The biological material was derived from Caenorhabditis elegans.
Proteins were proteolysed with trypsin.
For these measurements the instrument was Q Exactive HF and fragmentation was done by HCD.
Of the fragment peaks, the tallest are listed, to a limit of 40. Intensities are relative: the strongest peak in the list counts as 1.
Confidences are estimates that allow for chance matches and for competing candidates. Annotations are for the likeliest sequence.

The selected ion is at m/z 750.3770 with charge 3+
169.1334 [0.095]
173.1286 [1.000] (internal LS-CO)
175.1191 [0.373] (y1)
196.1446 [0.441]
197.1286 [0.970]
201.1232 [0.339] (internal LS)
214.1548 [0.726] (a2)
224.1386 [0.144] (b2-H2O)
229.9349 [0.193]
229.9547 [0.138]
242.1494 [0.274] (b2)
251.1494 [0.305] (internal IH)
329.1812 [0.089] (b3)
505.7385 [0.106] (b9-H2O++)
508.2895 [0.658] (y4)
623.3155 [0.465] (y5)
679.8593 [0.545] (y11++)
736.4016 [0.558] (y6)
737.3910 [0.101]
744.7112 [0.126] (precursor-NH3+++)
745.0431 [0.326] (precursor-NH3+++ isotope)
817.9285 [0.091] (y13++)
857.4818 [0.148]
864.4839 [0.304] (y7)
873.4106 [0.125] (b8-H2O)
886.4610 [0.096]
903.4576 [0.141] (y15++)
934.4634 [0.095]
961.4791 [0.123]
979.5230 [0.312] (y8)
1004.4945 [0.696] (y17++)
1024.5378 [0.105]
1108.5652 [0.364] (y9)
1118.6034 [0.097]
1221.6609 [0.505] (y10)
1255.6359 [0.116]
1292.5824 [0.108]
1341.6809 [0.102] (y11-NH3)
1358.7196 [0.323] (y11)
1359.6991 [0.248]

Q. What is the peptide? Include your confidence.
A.
#1 QLSDGNYIHLEDKLDGYLR	secure

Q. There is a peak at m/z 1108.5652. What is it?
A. At m/z 1108.5652: y9, corresponding to the last 9 residues (EDKLDGYLR), charge 1+.

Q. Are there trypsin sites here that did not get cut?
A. Yes, 1; the enzyme did not cut after K13.

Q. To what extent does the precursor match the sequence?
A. The calculated value is m/z 750.3781, and the resulting error is -1.4 ppm.